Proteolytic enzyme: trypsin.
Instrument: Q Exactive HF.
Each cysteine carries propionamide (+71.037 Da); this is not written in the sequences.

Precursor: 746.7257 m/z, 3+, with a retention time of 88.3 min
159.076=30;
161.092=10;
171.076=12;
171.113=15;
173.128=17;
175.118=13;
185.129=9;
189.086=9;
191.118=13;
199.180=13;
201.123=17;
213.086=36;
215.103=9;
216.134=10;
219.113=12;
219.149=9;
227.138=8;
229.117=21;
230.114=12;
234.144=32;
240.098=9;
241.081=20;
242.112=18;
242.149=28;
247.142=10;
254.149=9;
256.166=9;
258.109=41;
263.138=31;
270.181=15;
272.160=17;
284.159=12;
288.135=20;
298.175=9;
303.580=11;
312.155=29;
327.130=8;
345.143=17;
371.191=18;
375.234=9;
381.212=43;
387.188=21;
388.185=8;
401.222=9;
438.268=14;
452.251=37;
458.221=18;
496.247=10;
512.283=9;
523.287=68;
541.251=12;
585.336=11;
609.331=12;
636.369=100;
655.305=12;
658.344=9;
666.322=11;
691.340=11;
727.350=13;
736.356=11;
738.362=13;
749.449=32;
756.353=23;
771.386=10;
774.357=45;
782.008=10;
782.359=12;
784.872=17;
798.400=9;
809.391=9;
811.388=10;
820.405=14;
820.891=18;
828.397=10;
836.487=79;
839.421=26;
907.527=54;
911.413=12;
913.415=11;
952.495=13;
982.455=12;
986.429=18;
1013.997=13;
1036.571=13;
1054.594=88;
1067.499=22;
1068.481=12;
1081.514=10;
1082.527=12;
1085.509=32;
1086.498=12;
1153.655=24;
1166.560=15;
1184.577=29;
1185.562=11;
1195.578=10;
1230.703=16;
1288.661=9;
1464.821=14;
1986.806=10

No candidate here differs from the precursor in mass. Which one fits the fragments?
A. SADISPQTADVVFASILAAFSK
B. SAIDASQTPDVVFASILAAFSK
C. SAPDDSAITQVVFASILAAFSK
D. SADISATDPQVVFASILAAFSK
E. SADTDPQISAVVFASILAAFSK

B - SAIDASQTPDVVFASILAAFSK. Matched b and y ions: 16 for A, 20 for B, 15 for C, 16 for D and 15 for E.

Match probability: 99%
Marked peaks:
636.369 y6
1054.594 y10
836.487 y8
523.287 y5
907.527 y9
774.357 b8
381.212 y3
452.251 y4
213.086 PD internal
749.449 y7
234.144 y2
1085.509 b11
159.076 b2
312.155 PDV internal
1184.577 b12
1153.655 y11
756.353 b8-18
1067.499 b11-18
387.188 b4
229.117 ID internal
371.191 AIDA internal
458.221 b5
986.429 b10
173.128 SI-28 internal
272.160 b3
201.123 SI internal
1166.560 b12-18
1464.821 y14
191.118 FA-28 internal
1036.571 y10-18
1068.481 b11-17
655.305 b7-18
219.113 FA internal
230.114 QT internal
216.134 y2-18
247.142 VF internal
185.129 AI internal
254.149 b3-18
215.103 DV internal
219.149 VF-28 internal
256.166 LAA internal
375.234 y7^2
388.185 ASQT internal